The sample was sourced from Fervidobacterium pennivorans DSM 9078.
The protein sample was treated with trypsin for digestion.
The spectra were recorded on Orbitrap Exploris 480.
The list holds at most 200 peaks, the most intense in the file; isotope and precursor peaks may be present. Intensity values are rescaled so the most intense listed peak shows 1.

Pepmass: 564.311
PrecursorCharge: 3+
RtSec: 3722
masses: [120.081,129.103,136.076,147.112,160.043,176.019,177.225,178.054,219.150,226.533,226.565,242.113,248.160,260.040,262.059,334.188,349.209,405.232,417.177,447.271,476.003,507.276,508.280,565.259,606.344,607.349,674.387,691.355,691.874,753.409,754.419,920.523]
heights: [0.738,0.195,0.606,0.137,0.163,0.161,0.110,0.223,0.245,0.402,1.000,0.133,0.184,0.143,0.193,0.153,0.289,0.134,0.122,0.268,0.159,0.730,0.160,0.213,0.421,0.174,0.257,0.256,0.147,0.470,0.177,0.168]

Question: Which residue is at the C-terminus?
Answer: Lysine, K.

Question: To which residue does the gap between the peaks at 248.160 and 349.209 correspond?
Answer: The difference is 101.049, which corresponds to threonine (T), residue mass 101.048.

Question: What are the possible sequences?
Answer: {"LPVHINYTFVSATTK": 0.99}

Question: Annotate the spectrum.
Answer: immonium F 120.081, y5 507.276, immonium Y 136.076, y7 753.409, y6 606.344, y3 349.209, b4 447.271, b6 674.387, y12(2+) 691.355, y1-18 129.103, y2 248.160, y7+i 754.419, y6+i 607.349, y5+i 508.280, int(PVH) 334.188, y1 147.112

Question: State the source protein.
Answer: ABC-type sugar transport system, periplasmic component (Ferpe_0448, H9UAP5), residues 299 to 313.

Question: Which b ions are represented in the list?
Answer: b4 and b6.